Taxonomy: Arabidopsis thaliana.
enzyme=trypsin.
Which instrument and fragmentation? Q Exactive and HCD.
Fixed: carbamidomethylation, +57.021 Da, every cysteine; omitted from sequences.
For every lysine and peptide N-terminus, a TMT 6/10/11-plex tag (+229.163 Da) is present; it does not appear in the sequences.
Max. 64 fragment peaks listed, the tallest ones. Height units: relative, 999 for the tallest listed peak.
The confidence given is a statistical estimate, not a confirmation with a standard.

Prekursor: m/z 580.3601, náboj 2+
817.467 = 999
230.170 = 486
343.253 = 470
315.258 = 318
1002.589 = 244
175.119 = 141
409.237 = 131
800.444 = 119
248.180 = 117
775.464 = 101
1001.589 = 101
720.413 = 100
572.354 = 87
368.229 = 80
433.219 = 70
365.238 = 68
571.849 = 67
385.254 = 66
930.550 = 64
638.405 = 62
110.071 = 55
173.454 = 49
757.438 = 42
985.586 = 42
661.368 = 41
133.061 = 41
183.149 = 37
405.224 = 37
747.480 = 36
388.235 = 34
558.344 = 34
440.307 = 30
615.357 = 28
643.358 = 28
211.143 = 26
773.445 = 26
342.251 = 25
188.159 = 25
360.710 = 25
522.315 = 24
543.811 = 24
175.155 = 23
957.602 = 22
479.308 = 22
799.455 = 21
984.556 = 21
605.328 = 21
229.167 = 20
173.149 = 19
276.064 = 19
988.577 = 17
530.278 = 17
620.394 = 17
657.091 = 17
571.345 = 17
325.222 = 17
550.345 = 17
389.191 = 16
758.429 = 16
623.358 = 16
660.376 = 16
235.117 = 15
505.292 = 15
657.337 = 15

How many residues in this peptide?
It has 8 residues.

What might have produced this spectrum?
LPPTHPIR
Conf.: secure, 99%

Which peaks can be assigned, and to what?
{"175.12": "y(1) +R", "385.25": "y(3) +PI", "522.32": "y(4) +H", "623.36": "y(5) +T", "720.41": "y(6) +P", "360.71": "y(6) 2+", "817.47": "y(7) +P", "409.24": "y(7) 2+", "343.25": "b(1) +L", "440.31": "b(2) +P", "638.41": "b(4) +PT", "775.46": "b(5) +H", "388.24": "b(5) 2+", "368.23": "y(3)-NH3", "505.29": "y(4)-NH3", "799.46": "y(7)-H2O", "800.44": "y(7)-NH3", "620.39": "b(4)-H2O", "315.26": "a(1)", "571.85": "p-NH3 2+", "183.15": "int. PI-CO", "211.14": "int. PI", "235.12": "int. HP", "433.22": "int. PPTH", "643.36": "int. PPTHPI", "110.07": "immonium H", "230.17": "intact tag", "572.35": "p-NH3 2+ iso1"}

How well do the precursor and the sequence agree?
Theoretical m/z 580.3611; mass error -1.7 ppm.

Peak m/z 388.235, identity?
The ion b(5) 2+ accounts for m/z 388.235: the first 5 residues (LPPTH), charge 2+.

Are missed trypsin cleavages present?
Zero missed sites.